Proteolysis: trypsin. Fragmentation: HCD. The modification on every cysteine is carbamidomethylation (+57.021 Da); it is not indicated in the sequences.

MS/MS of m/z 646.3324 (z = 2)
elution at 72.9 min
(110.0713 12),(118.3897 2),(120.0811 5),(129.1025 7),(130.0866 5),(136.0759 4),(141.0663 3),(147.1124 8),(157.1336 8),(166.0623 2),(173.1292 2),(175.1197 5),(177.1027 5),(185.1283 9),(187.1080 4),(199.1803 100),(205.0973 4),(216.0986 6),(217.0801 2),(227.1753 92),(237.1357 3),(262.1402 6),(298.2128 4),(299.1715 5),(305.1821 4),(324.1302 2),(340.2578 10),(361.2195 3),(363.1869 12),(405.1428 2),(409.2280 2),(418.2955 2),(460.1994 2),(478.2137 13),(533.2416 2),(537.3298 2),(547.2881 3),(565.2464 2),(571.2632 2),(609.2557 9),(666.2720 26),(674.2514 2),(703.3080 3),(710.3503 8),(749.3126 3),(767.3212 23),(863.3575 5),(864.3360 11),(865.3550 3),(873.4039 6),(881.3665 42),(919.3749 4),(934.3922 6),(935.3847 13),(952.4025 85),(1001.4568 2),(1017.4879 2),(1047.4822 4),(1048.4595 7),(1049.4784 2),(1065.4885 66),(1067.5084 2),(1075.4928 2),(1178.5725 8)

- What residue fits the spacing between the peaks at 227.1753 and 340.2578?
  The gap equals 113.0825 and corresponds to leucine or isoleucine (L/I), which has a residue mass of 113.0841.

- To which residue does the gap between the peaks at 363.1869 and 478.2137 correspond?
  The distance between the peaks is 115.0268, which fits the residue mass of aspartate (D), 115.0269.

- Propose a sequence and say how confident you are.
  ILIANTGMDTDK, probability 0.99

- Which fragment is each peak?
  129.1025 y1-H2O, 130.0866 y1-NH3, 147.1124 y1, 157.1336 internal IA-CO, 185.1283 internal IA, 199.1803 a2, 216.0986 internal NT, 217.0801 internal DT, 227.1753 b2, 262.1402 y2, 298.2128 internal LIA, 299.1715 internal IAN, 340.2578 b3, 363.1869 y3, 405.1428 internal TGMD, 460.1994 y4-H2O, 478.2137 y4, 533.2416 y10++, 609.2557 y5, 666.2720 y6, 749.3126 y7-H2O, 767.3212 y7, 863.3575 y8-H2O, 864.3360 y8-NH3, 881.3665 y8, 934.3922 y9-H2O, 935.3847 y9-NH3, 952.4025 y9, 1047.4822 y10-H2O, 1048.4595 y10-NH3, 1065.4885 y10, 1178.5725 y11